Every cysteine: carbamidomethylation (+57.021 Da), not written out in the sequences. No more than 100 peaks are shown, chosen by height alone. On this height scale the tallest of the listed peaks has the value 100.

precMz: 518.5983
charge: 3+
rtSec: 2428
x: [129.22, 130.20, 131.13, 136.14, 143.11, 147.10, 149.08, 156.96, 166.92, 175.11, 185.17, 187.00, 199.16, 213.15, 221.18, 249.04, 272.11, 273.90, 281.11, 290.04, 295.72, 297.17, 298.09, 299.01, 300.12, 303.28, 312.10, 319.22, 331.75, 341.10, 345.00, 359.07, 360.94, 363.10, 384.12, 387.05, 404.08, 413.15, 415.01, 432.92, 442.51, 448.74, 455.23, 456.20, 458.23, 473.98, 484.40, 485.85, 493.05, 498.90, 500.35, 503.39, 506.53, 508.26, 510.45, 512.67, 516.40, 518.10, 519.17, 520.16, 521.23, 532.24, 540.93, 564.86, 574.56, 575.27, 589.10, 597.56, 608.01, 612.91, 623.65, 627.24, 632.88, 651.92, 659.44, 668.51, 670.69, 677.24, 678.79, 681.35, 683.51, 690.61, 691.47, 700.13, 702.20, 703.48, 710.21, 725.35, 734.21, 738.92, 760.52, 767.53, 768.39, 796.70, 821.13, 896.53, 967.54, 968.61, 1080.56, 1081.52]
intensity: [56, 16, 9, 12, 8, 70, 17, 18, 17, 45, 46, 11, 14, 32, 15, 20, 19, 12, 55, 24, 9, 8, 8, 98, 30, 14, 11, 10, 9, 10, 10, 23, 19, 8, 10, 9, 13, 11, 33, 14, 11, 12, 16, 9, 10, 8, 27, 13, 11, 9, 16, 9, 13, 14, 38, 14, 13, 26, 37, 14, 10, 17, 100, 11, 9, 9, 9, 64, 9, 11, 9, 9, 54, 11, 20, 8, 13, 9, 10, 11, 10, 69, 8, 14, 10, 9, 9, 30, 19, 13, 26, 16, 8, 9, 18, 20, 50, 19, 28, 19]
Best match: SSDAILAEYRETAK
Probability: 99%
Competing matches: none
Theoretical neutral mass: 1552.7733 Da; Bonds covered: 9 of 13; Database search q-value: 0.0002; Neutral mass: 1552.773 Da
Peak identities: 136.14 is immonium Y, 147.10 is y1+, 175.11 is b2+, 272.11 is b3-H2O+, 290.04 is b3+, 319.22 is y3+, 448.74 is y7++, 484.40 is y8++, 540.93 is y9++, 597.56 is y10++, 632.88 is y11++, 690.61 is y12++, 767.53 is y6+, 768.39 is y6+ M+1, 896.53 is y7+, 967.54 is y8+, 968.61 is y8+ M+1, 1080.56 is y9+, 1081.52 is y9+ M+1

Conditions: The sample derives from Methylorubrum extorquens PA1. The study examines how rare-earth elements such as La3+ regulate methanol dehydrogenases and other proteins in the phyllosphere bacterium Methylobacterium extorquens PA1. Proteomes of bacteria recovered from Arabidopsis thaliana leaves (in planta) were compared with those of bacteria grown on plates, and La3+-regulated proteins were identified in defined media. Sample details: strain: PA1; material: bacterial cells; setting: in planta (Arabidopsis thaliana phyllosphere). The peptides come from proteins digested with trypsin. The peptide ions were fragmented by HCD; the mass spectrometer was Orbitrap Fusion. Fragment tolerance: 0.5 m/z.